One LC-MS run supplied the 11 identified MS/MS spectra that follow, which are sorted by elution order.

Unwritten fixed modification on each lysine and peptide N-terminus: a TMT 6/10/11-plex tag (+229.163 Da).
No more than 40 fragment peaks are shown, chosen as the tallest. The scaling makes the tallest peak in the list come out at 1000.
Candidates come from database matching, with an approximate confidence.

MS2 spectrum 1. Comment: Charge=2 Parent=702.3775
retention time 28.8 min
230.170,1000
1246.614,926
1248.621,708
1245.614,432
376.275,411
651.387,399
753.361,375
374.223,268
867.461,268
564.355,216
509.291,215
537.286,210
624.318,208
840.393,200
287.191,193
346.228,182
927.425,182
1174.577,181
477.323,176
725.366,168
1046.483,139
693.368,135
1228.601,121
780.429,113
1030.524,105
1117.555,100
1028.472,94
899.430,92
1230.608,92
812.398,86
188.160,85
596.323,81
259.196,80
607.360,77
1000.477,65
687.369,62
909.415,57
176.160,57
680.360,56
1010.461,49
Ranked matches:
1. GSYSESSTK | 0.99
Theoretical neutral mass: 1402.7346 Da
Cleavages seen: 8 of 8
Order taken from the database: none
Fragment annotation: 230.17 -> tag ion, 259.20 -> a1, 287.19 -> b1, 346.23 -> a2, 374.22 -> b2, 376.28 -> y1, 477.32 -> y2, 509.29 -> a3, 537.29 -> b3, 564.36 -> y3, 596.32 -> a4, 624.32 -> b4, 651.39 -> y4, 693.37 -> p-H2O^2, 725.37 -> a5, 753.36 -> b5, 780.43 -> y5, 812.40 -> a6, 840.39 -> b6, 867.46 -> y6, 899.43 -> a7, 909.42 -> b7-H2O, 927.43 -> b7, 1000.48 -> a8, 1010.46 -> b8-H2O, 1028.47 -> b8, 1030.52 -> y7, 1117.56 -> y8

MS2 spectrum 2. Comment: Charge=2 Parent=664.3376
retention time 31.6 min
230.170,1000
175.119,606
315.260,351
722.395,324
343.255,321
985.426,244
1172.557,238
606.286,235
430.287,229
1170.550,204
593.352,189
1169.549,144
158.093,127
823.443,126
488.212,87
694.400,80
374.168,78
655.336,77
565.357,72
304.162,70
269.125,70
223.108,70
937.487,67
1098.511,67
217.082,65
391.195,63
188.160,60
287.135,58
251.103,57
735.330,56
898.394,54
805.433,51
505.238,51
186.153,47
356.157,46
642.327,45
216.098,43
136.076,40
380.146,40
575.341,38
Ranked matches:
1. ISYETNSER | 0.99
Theoretical neutral mass: 1326.6618 Da
Cleavages seen: 8 of 8
Order taken from the database: none
Fragment annotation: 136.08 -> imm(Y), 158.09 -> y1-NH3, 175.12 -> y1, 216.10 -> internal TN, 217.08 -> internal SE, 223.11 -> internal SY-CO, 230.17 -> tag ion, 251.10 -> internal SY, 287.14 -> y2-NH3, 304.16 -> y2, 315.26 -> a1, 343.26 -> b1, 374.17 -> y3-NH3, 380.15 -> internal SYE, 391.20 -> y3, 430.29 -> b2, 488.21 -> y4-NH3, 505.24 -> y4, 565.36 -> a3, 575.34 -> b3-H2O, 593.35 -> b3, 606.29 -> y5, 655.34 -> p-H2O^2, 694.40 -> a4, 722.40 -> b4, 735.33 -> y6, 805.43 -> b5-H2O, 823.44 -> b5, 898.39 -> y7, 937.49 -> b6, 985.43 -> y8

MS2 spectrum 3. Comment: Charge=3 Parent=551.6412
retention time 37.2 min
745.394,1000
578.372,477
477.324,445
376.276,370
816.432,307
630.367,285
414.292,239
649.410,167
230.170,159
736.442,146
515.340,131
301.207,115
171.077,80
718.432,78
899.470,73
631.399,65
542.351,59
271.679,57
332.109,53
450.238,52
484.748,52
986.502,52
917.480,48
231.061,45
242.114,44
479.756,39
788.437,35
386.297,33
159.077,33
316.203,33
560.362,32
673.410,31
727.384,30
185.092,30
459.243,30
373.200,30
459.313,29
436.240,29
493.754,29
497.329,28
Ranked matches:
1. AITDDATSATTK | 0.99
Theoretical neutral mass: 1651.9034 Da
Cleavages seen: 11 of 11
Order taken from the database: none
Fragment annotation: 159.08 -> internal SA, 230.17 -> tag ion, 231.06 -> internal DD, 301.21 -> b1, 316.20 -> y4-H2O^2, 332.11 -> internal TDD, 376.28 -> y1, 386.30 -> a2, 414.29 -> b2, 459.31 -> y2-H2O, 477.32 -> y2, 497.33 -> b3-H2O, 515.34 -> b3, 560.36 -> y3-H2O, 578.37 -> y3, 630.37 -> b4, 631.40 -> y4-H2O, 649.41 -> y4, 718.43 -> y5-H2O, 727.38 -> b5-H2O, 736.44 -> y5, 745.39 -> b5, 788.44 -> a6, 816.43 -> b6, 899.47 -> b7-H2O, 917.48 -> b7, 986.50 -> b8-H2O

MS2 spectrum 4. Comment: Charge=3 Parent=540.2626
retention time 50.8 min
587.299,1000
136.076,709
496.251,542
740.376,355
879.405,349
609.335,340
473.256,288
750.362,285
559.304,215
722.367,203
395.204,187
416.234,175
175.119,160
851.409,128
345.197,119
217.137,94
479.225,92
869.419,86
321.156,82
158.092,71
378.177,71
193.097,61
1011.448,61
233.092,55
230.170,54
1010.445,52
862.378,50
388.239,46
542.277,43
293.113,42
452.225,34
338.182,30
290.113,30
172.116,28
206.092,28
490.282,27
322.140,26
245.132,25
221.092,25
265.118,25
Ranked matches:
1. DAGNYEMITGYR | 0.99
Theoretical neutral mass: 1617.7660 Da
Cleavages seen: 11 of 11
Order taken from the database: none
Fragment annotation: 136.08 -> imm(Y), 158.09 -> y1-NH3, 175.12 -> y1, 193.10 -> internal GY-CO, 217.14 -> internal MI-CO, 221.09 -> internal GY, 230.17 -> tag ion, 245.13 -> internal MI, 265.12 -> internal YE-CO, 293.11 -> internal YE, 321.16 -> y2-NH3, 322.14 -> internal TGY, 338.18 -> y2, 345.20 -> b1, 378.18 -> y3-NH3, 388.24 -> a2, 395.20 -> y3, 416.23 -> b2, 473.26 -> b3, 479.23 -> y4-NH3, 496.25 -> y4, 559.30 -> a4, 587.30 -> b4, 609.34 -> y5, 722.37 -> y6-H2O, 740.38 -> y6, 750.36 -> b5, 851.41 -> y7-H2O, 862.38 -> b6-NH3, 869.42 -> y7, 879.41 -> b6, 1010.45 -> b7, 1011.45 -> b7 M+1

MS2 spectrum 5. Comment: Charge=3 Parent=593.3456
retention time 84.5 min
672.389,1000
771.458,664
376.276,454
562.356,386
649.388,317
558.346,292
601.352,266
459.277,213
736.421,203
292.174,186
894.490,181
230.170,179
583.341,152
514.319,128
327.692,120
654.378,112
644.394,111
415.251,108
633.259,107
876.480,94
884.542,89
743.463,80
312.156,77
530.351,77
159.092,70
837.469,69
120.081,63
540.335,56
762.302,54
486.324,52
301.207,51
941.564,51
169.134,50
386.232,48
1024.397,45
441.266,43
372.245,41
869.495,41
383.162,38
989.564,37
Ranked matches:
1. ANVSAVLGTSSWK | 0.99
Theoretical neutral mass: 1777.0140 Da
Cleavages seen: 12 of 12
Order taken from the database: none
Fragment annotation: 159.09 -> imm(W), 230.17 -> tag ion, 301.21 -> b1, 376.28 -> y1, 415.25 -> b2, 486.32 -> a3, 514.32 -> b3, 562.36 -> y2, 583.34 -> b4-H2O, 601.35 -> b4, 644.39 -> a5, 649.39 -> y3, 654.38 -> b5-H2O, 672.39 -> b5, 736.42 -> y4, 743.46 -> a6, 771.46 -> b6, 837.47 -> y5, 876.48 -> y6-H2O, 884.54 -> b7, 894.49 -> y6, 941.56 -> b8, 989.56 -> y7-H2O

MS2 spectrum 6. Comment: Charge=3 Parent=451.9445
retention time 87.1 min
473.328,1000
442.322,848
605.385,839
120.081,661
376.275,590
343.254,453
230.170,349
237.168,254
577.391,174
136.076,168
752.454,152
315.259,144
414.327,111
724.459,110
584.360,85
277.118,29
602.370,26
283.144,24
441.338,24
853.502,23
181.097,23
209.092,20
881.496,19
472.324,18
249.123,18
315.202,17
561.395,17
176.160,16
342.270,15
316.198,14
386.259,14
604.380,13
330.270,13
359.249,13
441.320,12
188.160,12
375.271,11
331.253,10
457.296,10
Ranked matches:
1. LVYFEPK | 0.99
Theoretical neutral mass: 1352.8110 Da
Cleavages seen: 6 of 6
Order taken from the database: none
Fragment annotation: 120.08 -> imm(F), 136.08 -> imm(Y), 230.17 -> tag ion, 237.17 -> y2^2, 249.12 -> internal FE-CO, 277.12 -> internal FE, 315.26 -> a1, 343.25 -> b1, 359.25 -> y1-NH3, 376.28 -> y1, 414.33 -> a2, 442.32 -> b2, 473.33 -> y2, 577.39 -> a3, 584.36 -> y3-H2O, 602.37 -> y3, 605.39 -> b3, 724.46 -> a4, 752.45 -> b4, 853.50 -> a5, 881.50 -> b5

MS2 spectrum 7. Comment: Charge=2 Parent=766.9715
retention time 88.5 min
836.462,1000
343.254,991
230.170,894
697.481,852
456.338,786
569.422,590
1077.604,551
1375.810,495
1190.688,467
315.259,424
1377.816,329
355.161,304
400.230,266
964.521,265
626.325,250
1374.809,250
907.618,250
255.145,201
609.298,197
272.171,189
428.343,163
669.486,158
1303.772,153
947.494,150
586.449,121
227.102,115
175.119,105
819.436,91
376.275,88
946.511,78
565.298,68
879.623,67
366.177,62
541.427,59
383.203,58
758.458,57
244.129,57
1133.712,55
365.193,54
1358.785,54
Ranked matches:
1. LILQPLPEQPR | 0.99
Theoretical neutral mass: 1531.9289 Da
Cleavages seen: 8 of 10
Order taken from the database: P5-L6, P7-E8
Fragment annotation: 175.12 -> y1, 227.10 -> internal PE, 230.17 -> tag ion, 255.15 -> y2-NH3, 272.17 -> y2, 315.26 -> a1, 343.25 -> b1, 355.16 -> internal PEQ, 383.20 -> y3-NH3, 400.23 -> y3, 428.34 -> a2, 456.34 -> b2, 541.43 -> a3, 565.30 -> internal PLPEQ, 569.42 -> b3, 609.30 -> y5-NH3, 626.33 -> y5, 669.49 -> a4, 697.48 -> b4, 758.46 -> p-NH3^2, 819.44 -> y7-NH3, 836.46 -> y7, 879.62 -> a6, 907.62 -> b6, 946.51 -> y8-H2O, 947.49 -> y8-NH3, 964.52 -> y8, 1077.60 -> y9, 1133.71 -> b8, 1190.69 -> y10

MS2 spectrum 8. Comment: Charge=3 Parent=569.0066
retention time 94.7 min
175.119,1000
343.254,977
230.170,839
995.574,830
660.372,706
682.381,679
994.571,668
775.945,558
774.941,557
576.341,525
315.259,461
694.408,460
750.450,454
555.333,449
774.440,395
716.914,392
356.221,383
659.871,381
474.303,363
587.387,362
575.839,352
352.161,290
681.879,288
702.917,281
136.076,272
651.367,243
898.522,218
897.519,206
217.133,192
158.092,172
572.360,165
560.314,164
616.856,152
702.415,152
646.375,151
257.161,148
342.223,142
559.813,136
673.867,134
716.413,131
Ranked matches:
1. IPDRPFYISLVR | 0.99
Theoretical neutral mass: 1703.9926 Da
Cleavages seen: 10 of 11
Order taken from the database: P2-D3
Fragment annotation: 136.08 -> imm(Y), 158.09 -> y1-NH3, 175.12 -> y1, 230.17 -> tag ion, 257.16 -> y2-NH3, 315.26 -> a1, 343.25 -> b1, 356.22 -> b4^2, 474.30 -> y4, 555.33 -> b3, 559.81 -> b7^2, 560.31 -> b7^2 M+1, 575.84 -> y9^2, 587.39 -> y5, 659.87 -> b9^2, 681.88 -> y11^2, 694.41 -> b4-NH3, 716.41 -> b10^2, 750.45 -> y6, 897.52 -> y7, 898.52 -> y7 M+1, 994.57 -> y8, 995.57 -> y8 M+1

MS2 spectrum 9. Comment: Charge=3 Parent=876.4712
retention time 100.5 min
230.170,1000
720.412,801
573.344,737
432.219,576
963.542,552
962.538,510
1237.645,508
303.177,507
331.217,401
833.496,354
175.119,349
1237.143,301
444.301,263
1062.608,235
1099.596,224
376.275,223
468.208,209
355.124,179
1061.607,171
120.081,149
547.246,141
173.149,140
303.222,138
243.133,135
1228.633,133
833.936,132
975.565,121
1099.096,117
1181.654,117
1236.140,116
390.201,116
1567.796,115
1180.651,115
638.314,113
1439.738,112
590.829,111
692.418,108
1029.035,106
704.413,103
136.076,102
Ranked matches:
1. TLEFIEVQEEYIKDEQR | 0.99
Theoretical neutral mass: 2626.3896 Da
Cleavages seen: 12 of 16
Order taken from the database: Q8-E10, Y11-K13
Fragment annotation: 120.08 -> imm(F), 136.08 -> imm(Y), 175.12 -> y1, 230.17 -> tag ion, 243.13 -> internal LE, 303.18 -> y2, 303.22 -> a1, 331.22 -> b1, 390.20 -> internal LEF, 432.22 -> y3, 444.30 -> b2, 547.25 -> y4, 573.34 -> b3, 590.83 -> y7^2, 692.42 -> a4, 720.41 -> b4, 833.50 -> b5, 962.54 -> b6, 963.54 -> b6 M+1, 1061.61 -> b7, 1180.65 -> y7, 1181.65 -> y7 M+1

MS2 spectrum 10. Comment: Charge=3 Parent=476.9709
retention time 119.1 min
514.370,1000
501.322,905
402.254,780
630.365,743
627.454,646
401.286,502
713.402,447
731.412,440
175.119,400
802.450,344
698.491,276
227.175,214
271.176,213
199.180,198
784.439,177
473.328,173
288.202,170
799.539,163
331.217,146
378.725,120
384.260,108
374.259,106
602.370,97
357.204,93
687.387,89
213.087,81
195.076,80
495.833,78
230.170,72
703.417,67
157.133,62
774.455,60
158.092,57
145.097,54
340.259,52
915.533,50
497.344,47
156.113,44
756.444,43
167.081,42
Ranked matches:
1. TAVETAILLLR | 0.99
Theoretical neutral mass: 1427.8915 Da
Cleavages seen: 10 of 10
Order taken from the database: none
Fragment annotation: 158.09 -> y1-NH3, 175.12 -> y1, 199.18 -> internal IL-CO, 227.18 -> internal IL, 230.17 -> tag ion, 271.18 -> y2-NH3, 288.20 -> y2, 331.22 -> b1, 340.26 -> internal ILL, 374.26 -> a2, 384.26 -> y3-NH3, 401.29 -> y3, 402.25 -> b2, 473.33 -> a3, 497.34 -> y4-NH3, 501.32 -> b3, 514.37 -> y4, 602.37 -> a4, 627.45 -> y5, 630.37 -> b4, 698.49 -> y6, 703.42 -> a5, 713.40 -> b5-H2O, 731.41 -> b5, 774.46 -> a6, 784.44 -> b6-H2O, 799.54 -> y7, 802.45 -> b6, 915.53 -> b7

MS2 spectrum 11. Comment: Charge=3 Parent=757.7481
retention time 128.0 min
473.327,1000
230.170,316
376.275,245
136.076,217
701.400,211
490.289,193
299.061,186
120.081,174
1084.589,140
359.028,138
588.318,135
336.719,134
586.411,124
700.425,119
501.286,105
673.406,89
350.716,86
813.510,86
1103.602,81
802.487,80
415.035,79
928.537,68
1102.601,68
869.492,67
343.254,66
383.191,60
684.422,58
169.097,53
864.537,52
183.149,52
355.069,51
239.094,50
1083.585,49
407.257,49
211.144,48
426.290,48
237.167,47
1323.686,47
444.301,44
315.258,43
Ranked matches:
1. LM[Oxidation]PLIDSSYGFSELPK | 0.99
Theoretical neutral mass: 2270.2274 Da
Cleavages seen: 10 of 15
Order taken from the database: P3-L4, Y9-F11, S12-E13
Fragment annotation: 120.08 -> imm(F), 136.08 -> imm(Y), 183.15 -> internal PL-CO, 211.14 -> internal PL, 230.17 -> tag ion, 237.17 -> y2^2, 315.26 -> a1, 343.25 -> b1, 376.28 -> y1, 426.29 -> b2-CH4SO, 473.33 -> y2, 490.29 -> b2, 586.41 -> y3, 700.43 -> b4, 802.49 -> y5, 813.51 -> b5, 864.54 -> b6-CH4SO, 928.54 -> b6, 1084.59 -> b8-H2O, 1102.60 -> b8, 1103.60 -> b8 M+1

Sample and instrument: Sample origin: Drosophila melanogaster. Experimental condition: run type: fraction series; strain: w1118; material: thorax (skeletal muscle), male; mixed conditions: age 1 week and 8 weeks; fraction: 10. The protein sample was treated with trypsin for digestion. The instrument was Orbitrap Fusion, and the fragmentation method was HCD.